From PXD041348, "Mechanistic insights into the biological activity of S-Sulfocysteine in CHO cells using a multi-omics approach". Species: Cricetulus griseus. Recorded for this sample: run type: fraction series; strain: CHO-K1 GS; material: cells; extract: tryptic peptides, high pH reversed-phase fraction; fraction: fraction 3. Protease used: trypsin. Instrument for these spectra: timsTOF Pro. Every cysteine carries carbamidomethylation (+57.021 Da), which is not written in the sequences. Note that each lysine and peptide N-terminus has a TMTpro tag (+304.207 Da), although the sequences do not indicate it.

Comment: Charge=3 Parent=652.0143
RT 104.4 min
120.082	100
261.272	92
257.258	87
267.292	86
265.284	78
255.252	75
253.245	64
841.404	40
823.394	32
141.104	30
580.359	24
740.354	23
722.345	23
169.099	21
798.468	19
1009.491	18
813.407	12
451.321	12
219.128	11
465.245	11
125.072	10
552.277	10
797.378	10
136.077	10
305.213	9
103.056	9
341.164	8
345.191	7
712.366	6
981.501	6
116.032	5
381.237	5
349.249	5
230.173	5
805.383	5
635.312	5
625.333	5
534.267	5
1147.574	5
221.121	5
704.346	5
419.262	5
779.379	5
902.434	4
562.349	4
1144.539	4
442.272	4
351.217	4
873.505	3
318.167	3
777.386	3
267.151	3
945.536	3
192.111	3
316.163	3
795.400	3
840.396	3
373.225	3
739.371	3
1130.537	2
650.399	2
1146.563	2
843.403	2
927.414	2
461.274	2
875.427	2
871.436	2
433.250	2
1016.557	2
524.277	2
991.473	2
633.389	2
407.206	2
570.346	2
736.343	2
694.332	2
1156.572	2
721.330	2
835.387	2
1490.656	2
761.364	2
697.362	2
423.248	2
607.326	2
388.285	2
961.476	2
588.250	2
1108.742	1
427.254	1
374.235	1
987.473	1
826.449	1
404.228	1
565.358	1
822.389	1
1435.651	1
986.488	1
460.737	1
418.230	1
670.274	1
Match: CSTSTPAFFAEK
Assignment confidence: secure, 99%
Elemental formula: C75[13C]14H138N16[15N]4O26S
Monoisotopic mass: 1953.0163 Da
Precursor error: +2.4 ppm
Explained intensity: 34%
Cleavages seen: 9 of 11
Precursor neutral mass: 1953.021 Da
Peak assignments: [(120.082, "immonium F"), (841.404, "b5"), (823.394, "b5-H2O"), (580.359, "y2"), (740.354, "b4"), (722.345, "b4-H2O"), (798.468, "y4"), (1009.491, "b7"), (813.407, "a5"), (451.321, "y1"), (465.245, "b1"), (552.277, "b2"), (305.213, "intact tag"), (712.366, "a4"), (981.501, "a7"), (635.312, "b3-H2O"), (625.333, "a3"), (534.267, "b2-H2O"), (562.349, "y2-H2O"), (945.536, "y5"), (316.163, "int PAF"), (1016.557, "y6"), (524.277, "a2"), (991.473, "b7-H2O"), (633.389, "y3-H2O"), (1156.572, "b8")]